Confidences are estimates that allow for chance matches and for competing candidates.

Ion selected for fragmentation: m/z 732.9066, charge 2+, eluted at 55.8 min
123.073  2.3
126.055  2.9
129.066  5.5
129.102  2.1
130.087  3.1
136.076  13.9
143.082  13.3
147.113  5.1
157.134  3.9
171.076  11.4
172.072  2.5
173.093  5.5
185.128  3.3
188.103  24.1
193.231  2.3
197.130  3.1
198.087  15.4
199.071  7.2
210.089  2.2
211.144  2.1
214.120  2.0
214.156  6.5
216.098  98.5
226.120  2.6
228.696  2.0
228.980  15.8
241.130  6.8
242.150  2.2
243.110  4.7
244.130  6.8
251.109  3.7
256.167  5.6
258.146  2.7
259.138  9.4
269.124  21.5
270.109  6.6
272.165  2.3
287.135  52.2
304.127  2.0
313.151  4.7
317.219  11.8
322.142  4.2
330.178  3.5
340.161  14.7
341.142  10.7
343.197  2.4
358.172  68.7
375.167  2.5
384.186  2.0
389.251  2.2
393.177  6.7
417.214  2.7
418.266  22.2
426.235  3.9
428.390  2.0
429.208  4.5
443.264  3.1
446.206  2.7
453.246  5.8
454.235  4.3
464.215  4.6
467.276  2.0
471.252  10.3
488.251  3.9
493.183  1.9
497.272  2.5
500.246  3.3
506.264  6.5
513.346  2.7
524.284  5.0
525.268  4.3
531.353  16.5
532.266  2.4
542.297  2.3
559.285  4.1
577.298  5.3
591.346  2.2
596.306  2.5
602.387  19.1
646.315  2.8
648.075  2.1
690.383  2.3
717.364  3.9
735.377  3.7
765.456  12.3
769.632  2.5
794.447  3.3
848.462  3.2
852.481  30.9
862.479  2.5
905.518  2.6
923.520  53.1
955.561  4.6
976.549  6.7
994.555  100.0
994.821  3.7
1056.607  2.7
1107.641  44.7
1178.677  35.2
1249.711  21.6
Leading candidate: NTAAIAASYALTGLK
Confidence in the match: 99%
Mods: none
Calculated monoisotopic mass: 1463.7984 Da
Bond coverage: 12 of 14
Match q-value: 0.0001
Measured neutral mass: 1463.799 Da
Order not shown by the fragments: N1-T2, G13-L14
Ions assigned: y1 = 147.113, y3 = 317.219, y4 = 418.266, y5 = 531.353, y6 = 602.387, y7 = 765.456, y8 = 852.481, y9 = 923.520, y10 = 994.555, y11 = 1107.641, y12 = 1178.677, y13 = 1249.711, b2 = 216.098, b3 = 287.135, b4 = 358.172, b5 = 471.252, b6 = 542.297, y1-H2O = 129.102, y1-NH3 = 130.087, y10-H2O = 976.549, b2-H2O = 198.087, b2-NH3 = 199.071, b3-H2O = 269.124, b3-NH3 = 270.109, b4-H2O = 340.161, b4-NH3 = 341.142, b5-H2O = 453.246, b6-H2O = 524.284, b6-NH3 = 525.268, b7-NH3 = 596.306, a2 = 188.103, a3 = 259.138, a4 = 330.178, a5 = 443.264, int. AA = 143.082, int. AI-CO = 157.134, int. TA = 173.093, int. AI = 185.128, int. TAA-H2O = 226.120, int. TAA = 244.130, int. AAI = 256.167, int. ASY-H2O = 304.127, int. ASY = 322.142, int. IAAS = 343.197, int. AASY = 393.177, immonium Y = 136.076

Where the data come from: Sample details: organism: Metallosphaera javensis; material: whole cells; treatment: none (host monoculture). Peptides were generated by digestion with trypsin. The fragmentation method was HCD, and the measurements were made on Orbitrap Exploris 480.